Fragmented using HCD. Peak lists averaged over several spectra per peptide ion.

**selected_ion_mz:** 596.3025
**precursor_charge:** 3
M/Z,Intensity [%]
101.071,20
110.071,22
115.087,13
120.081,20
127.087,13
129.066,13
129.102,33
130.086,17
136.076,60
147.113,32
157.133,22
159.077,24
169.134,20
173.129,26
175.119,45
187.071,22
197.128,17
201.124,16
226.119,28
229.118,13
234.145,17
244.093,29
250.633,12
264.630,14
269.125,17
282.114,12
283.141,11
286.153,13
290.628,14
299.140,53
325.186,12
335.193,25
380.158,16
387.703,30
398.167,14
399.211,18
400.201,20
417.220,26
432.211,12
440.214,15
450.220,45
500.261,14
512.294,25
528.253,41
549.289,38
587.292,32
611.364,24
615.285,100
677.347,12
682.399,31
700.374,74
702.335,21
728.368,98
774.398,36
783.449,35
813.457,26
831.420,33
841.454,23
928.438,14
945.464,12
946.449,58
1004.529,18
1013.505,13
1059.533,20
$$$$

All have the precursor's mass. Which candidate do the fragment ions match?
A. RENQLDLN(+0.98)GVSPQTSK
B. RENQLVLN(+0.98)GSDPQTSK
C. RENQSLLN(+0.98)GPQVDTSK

C, which is RENQSLLN(+0.98)GPQVDTSK.

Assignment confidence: 0.99
Peak assignments: 147.113 = y1 +K | 234.145 = y2 +S | 335.193 = y3 +T | 450.220 = y4 +D | 549.289 = y5 +V | 677.347 = y6 +Q | 774.398 = y7 +P | 387.703 = y7^2 | 831.420 = y8 +G | 946.449 = y9 +N(+0.98) | 1059.533 = y10 +L | 286.153 = b2 +RE | 528.253 = b4 +NQ | 264.630 = b4^2 | 615.285 = b5 +S | 728.368 = b6 +L | 841.454 = b7 +L | 1013.505 = b9 +N(+0.98)G | 129.102 = y1-18 | 130.086 = y1-17 | 432.211 = y4-18 | 928.438 = y9-18 | 269.125 = b2-17 | 299.140 = b5-18^2 | 500.261 = a4 | 587.292 = a5 | 700.374 = a6 | 813.457 = a7 | 173.129 = internal-SL-28 | 201.124 = internal-SL | 226.119 = internal-PQ | 229.118 = internal-LN(+0.98) | 244.093 = internal-EN | 283.141 = internal-GPQ | 325.186 = internal-PQV | 398.167 = internal-N(+0.98)GPQ | 440.214 = internal-PQVD | 101.071 = imm Q